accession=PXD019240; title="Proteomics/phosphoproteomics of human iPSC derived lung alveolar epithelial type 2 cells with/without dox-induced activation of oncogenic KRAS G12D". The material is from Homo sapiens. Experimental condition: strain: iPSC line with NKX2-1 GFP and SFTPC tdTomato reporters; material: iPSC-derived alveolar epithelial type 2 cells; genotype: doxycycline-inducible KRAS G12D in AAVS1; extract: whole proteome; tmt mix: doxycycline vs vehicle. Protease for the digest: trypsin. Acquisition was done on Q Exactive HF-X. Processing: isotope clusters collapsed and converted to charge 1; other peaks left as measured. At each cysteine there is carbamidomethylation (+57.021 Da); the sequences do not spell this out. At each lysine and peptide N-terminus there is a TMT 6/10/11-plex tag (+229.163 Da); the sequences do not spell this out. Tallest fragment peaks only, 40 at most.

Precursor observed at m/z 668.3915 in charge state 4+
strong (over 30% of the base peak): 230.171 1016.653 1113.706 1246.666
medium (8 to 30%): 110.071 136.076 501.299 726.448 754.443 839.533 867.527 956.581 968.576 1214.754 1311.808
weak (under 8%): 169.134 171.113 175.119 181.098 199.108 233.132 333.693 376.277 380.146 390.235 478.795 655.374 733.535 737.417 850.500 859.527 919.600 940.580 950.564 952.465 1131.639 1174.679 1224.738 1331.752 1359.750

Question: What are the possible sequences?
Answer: RDPGVITYDLPTPPGEKK (prob. 99%)

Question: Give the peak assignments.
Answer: 136.08 imm(Y), 171.11 int(PT-CO), 181.10 int(PT-H2O), 199.11 int(PT), 230.17 intact tag, 376.28 y1, 380.15 int(TYD), 501.30 b2, 655.37 b4, 726.45 a5, 733.54 y2, 737.42 b5-NH3, 754.44 b5, 839.53 a6, 850.50 b6-NH3, 867.53 b6, 919.60 y4, 940.58 a7, 950.56 b7-H2O, 968.58 b7, 1016.65 y5, 1113.71 y6, 1131.64 b8, 1214.75 y7, 1246.67 b9, 1311.81 y8, 1331.75 a10, 1359.75 b10